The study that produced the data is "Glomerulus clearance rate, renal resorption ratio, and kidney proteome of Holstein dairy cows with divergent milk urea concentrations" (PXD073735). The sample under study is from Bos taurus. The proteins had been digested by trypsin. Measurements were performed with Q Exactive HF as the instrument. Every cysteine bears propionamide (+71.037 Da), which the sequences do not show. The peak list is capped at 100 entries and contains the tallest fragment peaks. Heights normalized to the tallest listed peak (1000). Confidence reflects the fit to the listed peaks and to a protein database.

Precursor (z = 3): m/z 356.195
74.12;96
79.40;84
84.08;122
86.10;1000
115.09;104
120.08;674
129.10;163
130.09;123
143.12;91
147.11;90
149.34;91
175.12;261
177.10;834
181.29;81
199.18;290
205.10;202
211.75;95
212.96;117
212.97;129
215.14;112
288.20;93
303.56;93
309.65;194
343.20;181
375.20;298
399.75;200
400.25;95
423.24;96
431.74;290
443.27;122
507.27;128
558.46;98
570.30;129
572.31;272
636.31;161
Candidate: GFLLEKGM(ox)R
Certainty: secure, 99%
Chemical formula: C47H79N13O13S
Explained intensity: 70%
Source protein: Glutaryl-CoA dehydrogenase, mitochondrial (GCDH, Q2KHZ9)
Taxon: Bos taurus
Order taken from the database: G1-F2, K6-M8
Ions assigned:
84.08,imm K-NH3
86.10,imm L/I
120.08,imm F
175.12,y1
177.10,a2
205.10,b2
309.65,y5-H2O^2+
343.20,y6-CH4SO^2+
375.20,y6^2+
399.75,y7-CH4SO^2+
423.24,y7-NH3^2+
431.74,y7^2+
443.27,y4-CH4SO
507.27,y4
572.31,y5-CH4SO
636.31,y5